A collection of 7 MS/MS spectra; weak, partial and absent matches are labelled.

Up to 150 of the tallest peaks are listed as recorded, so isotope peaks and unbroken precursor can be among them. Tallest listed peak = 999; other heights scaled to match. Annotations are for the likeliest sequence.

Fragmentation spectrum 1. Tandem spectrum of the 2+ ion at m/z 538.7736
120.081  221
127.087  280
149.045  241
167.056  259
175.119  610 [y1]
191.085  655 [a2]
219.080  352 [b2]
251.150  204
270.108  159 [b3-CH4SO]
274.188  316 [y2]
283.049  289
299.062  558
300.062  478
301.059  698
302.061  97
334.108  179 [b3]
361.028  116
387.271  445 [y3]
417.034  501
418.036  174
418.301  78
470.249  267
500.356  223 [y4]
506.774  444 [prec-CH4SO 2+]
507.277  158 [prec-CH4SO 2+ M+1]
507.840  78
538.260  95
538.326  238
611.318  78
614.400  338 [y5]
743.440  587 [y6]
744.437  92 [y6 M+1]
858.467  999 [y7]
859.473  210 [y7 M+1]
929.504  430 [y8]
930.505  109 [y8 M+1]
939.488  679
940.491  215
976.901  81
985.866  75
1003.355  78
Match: M[Oxidation]ADENIIVR - 99%

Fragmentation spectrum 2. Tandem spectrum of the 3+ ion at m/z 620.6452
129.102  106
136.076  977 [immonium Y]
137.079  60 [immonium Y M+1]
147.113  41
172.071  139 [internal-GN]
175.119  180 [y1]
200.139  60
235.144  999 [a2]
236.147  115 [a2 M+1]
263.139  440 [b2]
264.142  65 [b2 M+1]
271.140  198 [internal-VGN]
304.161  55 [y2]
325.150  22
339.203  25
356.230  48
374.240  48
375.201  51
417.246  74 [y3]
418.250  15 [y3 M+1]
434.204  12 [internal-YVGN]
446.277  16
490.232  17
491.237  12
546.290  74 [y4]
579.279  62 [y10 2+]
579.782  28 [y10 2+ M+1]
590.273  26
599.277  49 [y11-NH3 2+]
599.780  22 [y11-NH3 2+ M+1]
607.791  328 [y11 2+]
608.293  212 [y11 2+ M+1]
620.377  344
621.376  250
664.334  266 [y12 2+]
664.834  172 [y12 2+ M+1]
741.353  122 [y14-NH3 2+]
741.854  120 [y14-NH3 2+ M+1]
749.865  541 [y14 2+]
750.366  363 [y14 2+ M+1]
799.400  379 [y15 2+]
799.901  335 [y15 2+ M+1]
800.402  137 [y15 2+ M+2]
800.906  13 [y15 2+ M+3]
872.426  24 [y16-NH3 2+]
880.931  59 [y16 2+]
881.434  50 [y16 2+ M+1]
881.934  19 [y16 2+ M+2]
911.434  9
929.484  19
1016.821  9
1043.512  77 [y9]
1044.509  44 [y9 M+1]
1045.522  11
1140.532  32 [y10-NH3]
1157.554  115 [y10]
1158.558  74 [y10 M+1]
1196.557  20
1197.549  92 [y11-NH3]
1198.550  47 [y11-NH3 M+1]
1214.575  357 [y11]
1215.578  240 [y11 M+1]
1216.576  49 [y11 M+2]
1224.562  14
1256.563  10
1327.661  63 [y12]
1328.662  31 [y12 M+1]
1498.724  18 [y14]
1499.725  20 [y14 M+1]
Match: VYVGNLGNNGN[Ammonia-loss]KTELER - 40% or VYVGNLGNN[Ammonia-loss]GNKTELER - 20% or VYVGNLGN[Ammonia-loss]NGNKTELER - 10%

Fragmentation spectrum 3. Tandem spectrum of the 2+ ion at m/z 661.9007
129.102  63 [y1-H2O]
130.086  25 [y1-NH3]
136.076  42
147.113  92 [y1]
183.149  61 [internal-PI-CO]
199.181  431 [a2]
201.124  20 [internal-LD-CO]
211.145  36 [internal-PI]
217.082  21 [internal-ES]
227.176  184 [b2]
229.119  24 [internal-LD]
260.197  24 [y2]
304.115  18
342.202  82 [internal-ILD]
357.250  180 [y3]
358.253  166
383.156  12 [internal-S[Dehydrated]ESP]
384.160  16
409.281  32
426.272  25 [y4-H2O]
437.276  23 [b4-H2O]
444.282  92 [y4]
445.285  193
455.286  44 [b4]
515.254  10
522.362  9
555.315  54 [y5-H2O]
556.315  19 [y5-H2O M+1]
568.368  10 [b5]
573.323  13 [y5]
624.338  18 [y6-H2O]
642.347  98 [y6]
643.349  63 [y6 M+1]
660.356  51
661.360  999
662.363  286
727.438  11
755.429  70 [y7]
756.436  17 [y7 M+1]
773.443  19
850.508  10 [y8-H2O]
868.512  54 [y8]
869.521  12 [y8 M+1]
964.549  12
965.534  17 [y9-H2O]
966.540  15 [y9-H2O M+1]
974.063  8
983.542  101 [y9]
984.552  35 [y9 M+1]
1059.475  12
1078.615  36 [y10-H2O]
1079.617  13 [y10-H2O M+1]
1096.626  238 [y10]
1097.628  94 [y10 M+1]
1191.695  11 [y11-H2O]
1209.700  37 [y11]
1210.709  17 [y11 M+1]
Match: IILDLIS[Dehydrated]ESPIK - 65% or IILDLISE[Dehydrated]SPIK - 20%

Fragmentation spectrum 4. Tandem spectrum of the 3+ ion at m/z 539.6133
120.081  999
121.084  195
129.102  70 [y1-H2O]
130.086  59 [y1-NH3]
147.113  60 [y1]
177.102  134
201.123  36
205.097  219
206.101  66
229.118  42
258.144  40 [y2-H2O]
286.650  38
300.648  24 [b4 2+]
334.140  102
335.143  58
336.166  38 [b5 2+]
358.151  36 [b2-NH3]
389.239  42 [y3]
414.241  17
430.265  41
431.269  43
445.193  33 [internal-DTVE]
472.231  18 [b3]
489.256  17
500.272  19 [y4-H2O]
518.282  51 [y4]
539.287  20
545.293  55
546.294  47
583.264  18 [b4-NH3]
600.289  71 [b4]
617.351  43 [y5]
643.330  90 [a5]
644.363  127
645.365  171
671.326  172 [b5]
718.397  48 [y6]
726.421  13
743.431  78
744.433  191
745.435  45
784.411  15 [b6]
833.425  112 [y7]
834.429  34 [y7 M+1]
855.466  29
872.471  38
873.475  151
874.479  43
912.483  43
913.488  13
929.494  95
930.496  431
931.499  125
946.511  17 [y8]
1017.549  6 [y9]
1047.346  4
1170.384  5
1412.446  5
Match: W[Dioxidation]RPQALDTVELEK - 90%

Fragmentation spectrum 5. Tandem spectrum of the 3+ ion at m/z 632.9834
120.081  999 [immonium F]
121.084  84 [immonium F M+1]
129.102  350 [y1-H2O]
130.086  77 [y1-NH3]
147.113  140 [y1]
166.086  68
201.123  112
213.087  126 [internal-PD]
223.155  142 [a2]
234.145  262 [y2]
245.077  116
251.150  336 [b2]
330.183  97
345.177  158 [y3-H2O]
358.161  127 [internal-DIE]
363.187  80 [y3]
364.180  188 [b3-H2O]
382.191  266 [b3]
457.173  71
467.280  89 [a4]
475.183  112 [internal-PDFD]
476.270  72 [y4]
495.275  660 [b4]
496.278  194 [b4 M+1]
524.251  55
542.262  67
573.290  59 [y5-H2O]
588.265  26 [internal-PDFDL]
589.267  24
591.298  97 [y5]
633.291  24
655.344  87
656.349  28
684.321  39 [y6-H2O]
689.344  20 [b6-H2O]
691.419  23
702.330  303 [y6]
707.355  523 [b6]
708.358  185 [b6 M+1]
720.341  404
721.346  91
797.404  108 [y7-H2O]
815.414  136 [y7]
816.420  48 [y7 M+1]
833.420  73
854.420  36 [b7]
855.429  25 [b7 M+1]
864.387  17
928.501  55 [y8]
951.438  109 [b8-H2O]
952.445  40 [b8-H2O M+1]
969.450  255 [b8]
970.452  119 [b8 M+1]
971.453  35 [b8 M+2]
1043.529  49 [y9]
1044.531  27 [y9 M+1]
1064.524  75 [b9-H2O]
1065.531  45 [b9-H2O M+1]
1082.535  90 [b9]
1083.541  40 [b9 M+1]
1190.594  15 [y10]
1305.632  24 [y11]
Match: HLMLPDFDLLE[Dehydrated]DIESK - 60% or HLMLPDFDLLED[Dehydrated]IESK - 25%

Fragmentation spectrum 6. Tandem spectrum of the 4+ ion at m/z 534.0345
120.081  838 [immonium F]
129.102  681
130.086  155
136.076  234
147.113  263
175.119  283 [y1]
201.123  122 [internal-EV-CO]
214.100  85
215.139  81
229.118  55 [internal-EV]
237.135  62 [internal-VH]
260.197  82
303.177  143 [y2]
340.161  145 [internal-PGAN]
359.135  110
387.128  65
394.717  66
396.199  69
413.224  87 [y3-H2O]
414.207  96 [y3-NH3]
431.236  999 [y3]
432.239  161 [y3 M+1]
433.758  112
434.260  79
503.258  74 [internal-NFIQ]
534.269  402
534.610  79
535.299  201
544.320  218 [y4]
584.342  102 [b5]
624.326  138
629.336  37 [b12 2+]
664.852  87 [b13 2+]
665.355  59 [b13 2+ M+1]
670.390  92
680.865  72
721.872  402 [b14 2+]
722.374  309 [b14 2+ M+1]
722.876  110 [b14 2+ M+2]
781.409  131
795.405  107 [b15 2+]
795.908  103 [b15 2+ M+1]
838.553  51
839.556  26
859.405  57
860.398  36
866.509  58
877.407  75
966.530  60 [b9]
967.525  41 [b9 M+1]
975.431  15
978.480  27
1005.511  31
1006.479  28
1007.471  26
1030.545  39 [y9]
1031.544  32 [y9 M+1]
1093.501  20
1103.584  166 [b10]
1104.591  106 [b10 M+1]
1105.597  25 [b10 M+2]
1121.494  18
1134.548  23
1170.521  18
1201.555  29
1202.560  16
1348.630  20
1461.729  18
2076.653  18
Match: KLVQN[Deamidated]GPEVHPGANFIQQR - 95%

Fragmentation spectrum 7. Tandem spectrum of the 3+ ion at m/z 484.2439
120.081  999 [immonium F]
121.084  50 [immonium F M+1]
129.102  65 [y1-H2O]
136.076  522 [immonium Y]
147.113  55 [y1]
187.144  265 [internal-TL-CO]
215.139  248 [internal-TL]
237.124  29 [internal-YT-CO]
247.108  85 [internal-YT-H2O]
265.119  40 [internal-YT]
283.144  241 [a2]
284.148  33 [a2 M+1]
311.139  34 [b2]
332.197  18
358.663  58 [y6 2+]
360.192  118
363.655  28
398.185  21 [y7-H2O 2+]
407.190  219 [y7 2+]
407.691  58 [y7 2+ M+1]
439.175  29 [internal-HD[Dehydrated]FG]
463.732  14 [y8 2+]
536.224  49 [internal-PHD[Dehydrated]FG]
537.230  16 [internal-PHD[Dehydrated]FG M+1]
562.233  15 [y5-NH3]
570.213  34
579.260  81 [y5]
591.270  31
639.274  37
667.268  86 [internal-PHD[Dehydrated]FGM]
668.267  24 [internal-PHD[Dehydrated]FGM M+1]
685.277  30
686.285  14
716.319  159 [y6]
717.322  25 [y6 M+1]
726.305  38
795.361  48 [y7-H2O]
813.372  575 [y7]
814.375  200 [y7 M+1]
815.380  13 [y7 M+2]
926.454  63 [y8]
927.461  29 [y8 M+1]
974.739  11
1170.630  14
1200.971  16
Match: FYTLIPHD[Dehydrated]FGMK - 85%

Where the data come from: Source species: Homo sapiens. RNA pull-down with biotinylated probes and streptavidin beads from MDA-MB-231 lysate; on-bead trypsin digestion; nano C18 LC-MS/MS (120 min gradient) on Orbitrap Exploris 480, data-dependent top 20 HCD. Sample conditions: strain: MDA-MB-231; material: cell lysate; extract: RNA pull-down with biotinylated antisense probe, on-bead tryptic digest. Cleaved with trypsin. Spectra were acquired by HCD fragmentation; the instrument was Orbitrap Exploris 480.